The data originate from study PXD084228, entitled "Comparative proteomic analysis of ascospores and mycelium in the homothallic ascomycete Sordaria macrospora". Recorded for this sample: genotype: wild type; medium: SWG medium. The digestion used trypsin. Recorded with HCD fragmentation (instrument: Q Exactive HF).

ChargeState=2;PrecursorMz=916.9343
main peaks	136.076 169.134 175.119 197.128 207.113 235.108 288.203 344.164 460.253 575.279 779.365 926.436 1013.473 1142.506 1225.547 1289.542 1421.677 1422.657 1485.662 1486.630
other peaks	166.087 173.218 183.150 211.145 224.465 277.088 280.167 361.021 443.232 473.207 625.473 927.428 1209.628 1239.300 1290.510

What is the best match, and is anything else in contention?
{"AYLPVM(+15.99)ESFGFN(+0.98)GDLR": "99%"}

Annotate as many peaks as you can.
136.076 is Imm-Y, 169.134 is internal-PV-28, 175.119 is y1, 183.150 is internal-LP-28, 197.128 is internal-PV, 207.113 is a2, 211.145 is internal-LP, 235.108 is b2, 277.088 is internal-M(+15.99)E, 288.203 is y2, 344.164 is internal-PVM(+15.99), 443.232 is y4-17, 460.253 is y4, 473.207 is internal-PVM(+15.99)E, 575.279 is y5, 779.365 is y7, 926.436 is y8, 1013.473 is y9, 1142.506 is y10, 1225.547 is y11-64, 1289.542 is y11, 1421.677 is y13-64, 1485.662 is y13

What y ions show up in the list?
y1, y2, y4, y5, y7, y8, y9, y10, y11 and y13.

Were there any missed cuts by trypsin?
Zero.

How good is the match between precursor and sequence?
Taking 916.9298 as the calculated m/z, the error equals +4.9 ppm.

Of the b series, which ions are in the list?
b2.